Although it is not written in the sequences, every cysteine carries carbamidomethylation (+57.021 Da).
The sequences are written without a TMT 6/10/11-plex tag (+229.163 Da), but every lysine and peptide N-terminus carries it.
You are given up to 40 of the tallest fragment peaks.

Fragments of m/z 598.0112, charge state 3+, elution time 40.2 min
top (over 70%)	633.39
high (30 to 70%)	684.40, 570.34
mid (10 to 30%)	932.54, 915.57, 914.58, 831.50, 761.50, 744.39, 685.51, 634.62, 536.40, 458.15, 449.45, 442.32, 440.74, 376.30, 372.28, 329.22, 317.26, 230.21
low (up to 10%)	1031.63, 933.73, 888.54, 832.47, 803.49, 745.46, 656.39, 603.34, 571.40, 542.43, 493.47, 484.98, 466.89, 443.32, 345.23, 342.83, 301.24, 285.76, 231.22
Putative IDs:
* VLQNFTVQPCK, 99%
Modifications: only the fixed ones
Monoisotopic mass: 1791.0119 Da
Protein's organism: Mus musculus
Peak labels:
376.30: y1
536.40: y2
633.39: y3
317.26: y3 2+
761.50: y4
329.22: b1
442.32: b2
570.34: b3
285.76: b3 2+
684.40: b4
831.50: b5
932.54: b6
466.89: b6 2+
1031.63: b7
744.39: y4-NH3
914.58: b6-H2O
301.24: a1
542.43: a3
656.39: a4
443.32: b2 iso1
571.40: b3 iso1
685.51: b4 iso1
745.46: y4-NH3 iso1
832.47: b5 iso1
915.57: b6-H2O iso1
933.73: b6 iso1

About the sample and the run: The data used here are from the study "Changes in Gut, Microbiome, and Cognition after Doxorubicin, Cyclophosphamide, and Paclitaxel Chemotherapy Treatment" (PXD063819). The biological source of the sample is Mus musculus. Proteins were cut into peptides with trypsin. The data come from Orbitrap Eclipse. Low-resolution MS/MS; allow 0.5 m/z on fragment masses.